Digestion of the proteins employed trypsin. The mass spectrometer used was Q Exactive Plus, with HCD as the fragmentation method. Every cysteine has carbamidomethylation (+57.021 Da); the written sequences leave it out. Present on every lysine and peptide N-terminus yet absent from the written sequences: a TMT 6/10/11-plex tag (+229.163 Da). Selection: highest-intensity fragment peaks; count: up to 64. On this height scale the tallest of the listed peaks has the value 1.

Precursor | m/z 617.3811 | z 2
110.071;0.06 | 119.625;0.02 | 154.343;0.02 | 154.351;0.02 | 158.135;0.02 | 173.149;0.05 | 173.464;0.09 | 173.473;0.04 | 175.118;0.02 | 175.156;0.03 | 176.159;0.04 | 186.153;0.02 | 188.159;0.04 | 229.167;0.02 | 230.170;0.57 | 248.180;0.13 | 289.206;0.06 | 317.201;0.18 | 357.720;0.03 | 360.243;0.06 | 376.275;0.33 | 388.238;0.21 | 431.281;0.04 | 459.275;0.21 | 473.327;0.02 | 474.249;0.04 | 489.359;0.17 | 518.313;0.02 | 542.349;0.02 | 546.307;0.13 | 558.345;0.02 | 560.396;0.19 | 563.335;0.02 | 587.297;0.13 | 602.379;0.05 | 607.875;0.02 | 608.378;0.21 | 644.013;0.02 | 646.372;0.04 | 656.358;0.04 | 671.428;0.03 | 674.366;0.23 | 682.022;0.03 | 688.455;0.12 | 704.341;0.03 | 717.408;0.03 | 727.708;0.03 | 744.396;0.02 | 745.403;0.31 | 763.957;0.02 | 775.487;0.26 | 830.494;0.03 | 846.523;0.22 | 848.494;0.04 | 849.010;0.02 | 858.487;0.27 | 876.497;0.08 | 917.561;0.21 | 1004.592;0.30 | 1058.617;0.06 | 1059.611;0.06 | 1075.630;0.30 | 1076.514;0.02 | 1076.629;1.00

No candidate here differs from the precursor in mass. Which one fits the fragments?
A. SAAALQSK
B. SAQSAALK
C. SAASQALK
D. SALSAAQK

Option C.

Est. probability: 0.99
Explained peaks: y1 = 376.275; y2 = 489.359; y3 = 560.396; y4 = 688.455; y5 = 775.487; y6 = 846.523; y7 = 917.561; b1 = 317.201; b2 = 388.238; b3 = 459.275; b4 = 546.307; b5 = 674.366; b6 = 745.403; b7 = 858.487; y4-NH3 = 671.428; b5-H2O = 656.358; a1 = 289.206; a2 = 360.243; a3 = 431.281; a4 = 518.313; a5 = 646.372; a6 = 717.408; a7 = 830.494; prec-H2O++ = 608.378; whole tag = 230.170